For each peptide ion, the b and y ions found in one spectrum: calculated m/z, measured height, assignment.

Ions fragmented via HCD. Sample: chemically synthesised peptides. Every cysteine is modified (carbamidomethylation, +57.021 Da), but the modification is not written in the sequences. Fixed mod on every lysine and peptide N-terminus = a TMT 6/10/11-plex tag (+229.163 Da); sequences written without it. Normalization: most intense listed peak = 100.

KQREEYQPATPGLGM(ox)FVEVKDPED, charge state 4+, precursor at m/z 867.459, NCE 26
(360.1401,33) [y3]
(466.2503,4) [y6 2+]
(475.1671,20) [y4]
(530.7716,8) [y7 2+]
(580.3058,7) [y8 2+]
(615.3404,6) [b12 3+]
(653.0351,6) [b13 3+]
(653.8400,5) [y9 2+]
(672.0422,26) [b14 3+]
(710.9011,19) [b7 2+]
(721.0541,77) [b15 3+]
(727.3577,5) [y10 2+]
(770.0768,60) [b16 3+]
(794.9460,15) [b9 2+]
(803.0997,35) [b17 3+]
(832.4250,50) [y5]
(845.4698,100) [b10 2+]
(846.1138,47) [b18 3+]
(879.1367,6) [b19 3+]
(889.4476,22) [y14 2+]
(922.5070,15) [b12 2+]
(931.4934,28) [y6]
(979.0490,26) [b13 2+]
(998.2227,48) [b20 3+]
(1007.5598,26) [b14 2+]
(1036.5649,42) [b21 3+]
(1060.5360,53) [y7]
(1081.0774,25) [b15 2+]
(1154.6117,19) [b16 2+]
(1159.6044,15) [y8]
(1204.1459,6) [b17 2+]
(1306.6729,7) [y9]

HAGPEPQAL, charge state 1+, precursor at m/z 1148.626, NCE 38
(132.1019,1) [y1]
(331.1976,2) [y3]
(367.2291,100) [b1]
(428.2504,32) [y4]
(438.2662,63) [b2]
(495.2877,39) [b3]
(592.3405,4) [b4]
(654.3457,2) [y6]
(711.3672,2) [y7]
(721.3831,43) [b5]
(782.4043,1) [y8]
(818.4358,2) [b6]
(946.4944,12) [b7]
(1017.5315,4) [b8]

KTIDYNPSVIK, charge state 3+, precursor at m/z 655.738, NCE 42
(294.2177,4) [b1 2+]
(344.7415,10) [b2 2+]
(376.2757,37) [y1]
(386.7601,2) [y5 2+]
(401.2836,7) [b3 2+]
(458.7970,100) [b4 2+]
(489.3598,32) [y2]
(540.3287,11) [b5 2+]
(587.4281,5) [b1]
(588.4282,15) [y3]
(597.3502,26) [b6 2+]
(645.8765,3) [b7 2+]
(675.4603,13) [y4]
(688.4758,3) [b2]
(689.3926,3) [b8 2+]
(689.8926,2) [y10 2+]
(772.5130,20) [y5]
(801.5599,1) [b3]
(886.5559,1) [y6]
(916.5868,10) [b4]
(1049.6193,1) [y7]
(1079.6501,2) [b5]
(1193.6930,5) [b6]

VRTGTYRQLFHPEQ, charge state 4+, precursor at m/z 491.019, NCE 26
(147.0764,15) [y1]
(276.1190,1) [y2]
(355.2119,2) [b7 3+]
(373.1718,24) [y3]
(454.2636,2) [b6 2+]
(484.6155,5) [b10 3+]
(530.3018,100) [b11 3+]
(562.6528,2) [b12 3+]
(596.3434,7) [b8 2+]
(605.6669,41) [b13 3+]
(726.4197,4) [b10 2+]
(794.9491,3) [b11 2+]

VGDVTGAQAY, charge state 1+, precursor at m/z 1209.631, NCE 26
(182.0812,1) [y1]
(329.2386,25) [b1]
(381.1768,3) [y3]
(386.2601,8) [b2]
(501.2870,100) [b3]
(600.3555,47) [b4]
(610.2831,3) [y6]
(701.4031,43) [b5]
(709.3515,1) [y7]
(758.4246,24) [b6]
(829.4617,53) [b7]
(881.4000,3) [y9]
(957.5203,61) [b8]
(1028.5574,53) [b9]

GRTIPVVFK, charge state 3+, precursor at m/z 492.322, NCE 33
(222.1500,15) [b2 2+]
(262.1757,7) [y2 2+]
(272.6739,35) [b3 2+]
(311.7099,4) [y3 2+]
(329.2159,27) [b4 2+]
(376.2757,44) [y1]
(377.7423,27) [b5 2+]
(409.7705,17) [y5 2+]
(427.2765,54) [b6 2+]
(443.2928,2) [b2]
(476.8107,46) [b7 2+]
(523.3442,100) [y2]
(544.3405,2) [b3]
(550.3449,9) [b8 2+]
(622.4125,54) [y3]
(657.4245,6) [b4]
(721.4810,9) [y4]
(818.5338,21) [y5]
(853.5457,6) [b6]
(931.6178,4) [y6]
(952.6141,4) [b7]
(1032.6655,1) [y7]
(1099.6825,2) [b8]

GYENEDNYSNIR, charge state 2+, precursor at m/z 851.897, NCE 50
(175.1190,100) [y1]
(287.1917,87) [b1]
(288.2030,20) [y2]
(402.2459,10) [y3]
(450.2550,65) [b2]
(489.2780,8) [y4]
(579.2976,63) [b3]
(652.3413,3) [y5]
(693.3405,48) [b4]
(766.3842,11) [y6]
(822.3831,14) [b5]
(881.4112,2) [y7]
(937.4100,39) [b6]
(1051.4530,10) [b7]

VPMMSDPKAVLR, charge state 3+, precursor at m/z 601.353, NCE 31
(175.1190,6) [y1]
(329.2386,19) [b1]
(456.8132,100) [y6 2+]
(557.3318,2) [b3]
(708.3932,2) [b9 2+]
(737.4096,28) [y11 2+]
(757.9274,3) [b10 2+]
(814.4694,4) [b11 2+]
(890.4313,21) [b6]

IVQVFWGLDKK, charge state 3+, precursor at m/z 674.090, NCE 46
(343.2543,100) [b1]
(367.2704,30) [y2 2+]
(376.2757,32) [y1]
(424.7839,3) [y3 2+]
(442.3227,54) [b2]
(481.3260,3) [y4 2+]
(509.8367,8) [y5 2+]
(570.3813,93) [b3]
(602.8763,6) [y6 2+]
(669.4497,36) [b4]
(676.4105,5) [y7 2+]
(733.5336,21) [y2]
(816.5181,15) [b5]
(848.5605,8) [y3]
(1002.5974,2) [b6]
(1018.6661,14) [y5]
(1059.6189,3) [b7]
(1204.7454,5) [y6]
(1287.7299,2) [b9]
(1351.8138,4) [y7]